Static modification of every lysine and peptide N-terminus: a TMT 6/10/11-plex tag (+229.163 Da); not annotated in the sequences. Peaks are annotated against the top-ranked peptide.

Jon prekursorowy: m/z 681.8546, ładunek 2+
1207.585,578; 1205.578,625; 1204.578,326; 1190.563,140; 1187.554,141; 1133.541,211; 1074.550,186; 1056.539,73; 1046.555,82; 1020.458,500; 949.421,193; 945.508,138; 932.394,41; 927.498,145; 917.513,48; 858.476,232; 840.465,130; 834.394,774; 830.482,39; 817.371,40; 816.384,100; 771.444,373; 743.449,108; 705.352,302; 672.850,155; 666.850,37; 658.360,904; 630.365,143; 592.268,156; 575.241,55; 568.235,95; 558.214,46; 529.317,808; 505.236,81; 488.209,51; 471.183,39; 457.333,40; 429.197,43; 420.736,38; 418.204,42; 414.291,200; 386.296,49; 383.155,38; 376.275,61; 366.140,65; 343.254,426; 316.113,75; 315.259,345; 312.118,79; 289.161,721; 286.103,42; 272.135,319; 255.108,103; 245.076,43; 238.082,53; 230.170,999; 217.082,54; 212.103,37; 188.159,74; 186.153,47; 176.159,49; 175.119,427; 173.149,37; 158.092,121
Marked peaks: 230.170 [whole tag], 658.360 [b4], 529.317 [b3], 834.394 [y7], 289.161 [y2], 1020.458 [y9], 175.119 [y1], 343.254 [b1], 771.444 [b5], 315.259 [a1], 272.135 [y2-NH3], 705.352 [y6], 858.476 [b6], 414.291 [b2], 949.421 [y8], 1074.550 [b8], 592.268 [y5], 672.850 [prec-H2O++], 927.498 [b7-H2O], 630.365 [a4], 945.508 [b7], 840.465 [b6-H2O], 158.092 [y1-NH3], 743.449 [a5], 816.384 [y7-H2O], 1046.555 [a8], 505.236 [y4], 316.113 [int(ADE)], 1056.539 [b8-H2O], 575.241 [y5-NH3], 217.082 [int(SE)], 488.209 [y4-NH3], 386.296 [a2], 917.513 [a7], 245.076 [int(DE)], 429.197 [int(ADEI)], 418.204 [y3], 932.394 [y8-NH3], 817.371 [y7-NH3], 830.482 [a6]
Call: LADEISSENR (99%)
Modifications: only the fixed ones
Monoisotopic mass: 1361.6990 Da
Mass error: -3.2 ppm
Backbone bonds with an ion: 9 of 9
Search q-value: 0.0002

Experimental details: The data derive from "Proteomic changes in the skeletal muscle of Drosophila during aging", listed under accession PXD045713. Sample source (organism): Drosophila melanogaster. Sample details: run type: fraction series; strain: w1118; material: thorax (skeletal muscle), male; mixed conditions: age 1 week and 8 weeks; fraction: 1. Enzymatic digestion was performed using trypsin. Setup: Orbitrap Fusion, HCD.